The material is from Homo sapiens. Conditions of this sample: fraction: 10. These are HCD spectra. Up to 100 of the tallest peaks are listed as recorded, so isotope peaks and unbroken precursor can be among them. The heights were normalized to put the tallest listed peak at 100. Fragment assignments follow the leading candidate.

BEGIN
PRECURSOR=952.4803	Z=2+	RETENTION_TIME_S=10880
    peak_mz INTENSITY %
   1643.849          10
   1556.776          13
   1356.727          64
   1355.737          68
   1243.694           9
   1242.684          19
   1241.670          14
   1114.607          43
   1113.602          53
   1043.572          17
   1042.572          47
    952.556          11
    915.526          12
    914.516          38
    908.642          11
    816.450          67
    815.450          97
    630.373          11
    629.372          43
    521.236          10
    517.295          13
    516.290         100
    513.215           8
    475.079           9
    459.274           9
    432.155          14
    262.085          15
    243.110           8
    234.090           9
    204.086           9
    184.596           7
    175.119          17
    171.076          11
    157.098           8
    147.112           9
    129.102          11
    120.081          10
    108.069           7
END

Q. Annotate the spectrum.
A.
- 175.12: y1 +R
- 459.27: y4 +GNL
- 516.29: y5 +G
- 629.37: y6 +I
- 815.45: y7 +W
- 914.52: y8 +V
- 1042.57: y9 +Q
- 1113.60: y10 +A
- 1241.67: y11 +Q
- 1355.74: y12 +N
- 262.09: b2 +C(+57.02)T
- 432.16: b4-H2O
- 234.09: a2
- 243.11: int NQ
- 517.30: y5 isotope
- 630.37: y6 isotope
- 816.45: y7 isotope
- 915.53: y8 isotope
- 1043.57: y9 isotope
- 1114.61: y10 isotope
- 1242.68: y11 isotope
- 1243.69: y11 2nd isotope

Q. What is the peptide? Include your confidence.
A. C(+57.02)TSTVNQAQVWIGGNLR
ID confidence: 99%

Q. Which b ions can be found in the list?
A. b2.

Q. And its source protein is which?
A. Proteoglycan 3 (PRG3, Q9Y2Y8), residues 151 to 167.

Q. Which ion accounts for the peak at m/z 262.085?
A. Peak at m/z 262.085, assigned b2: the first 2 residues (CT), charge 1+.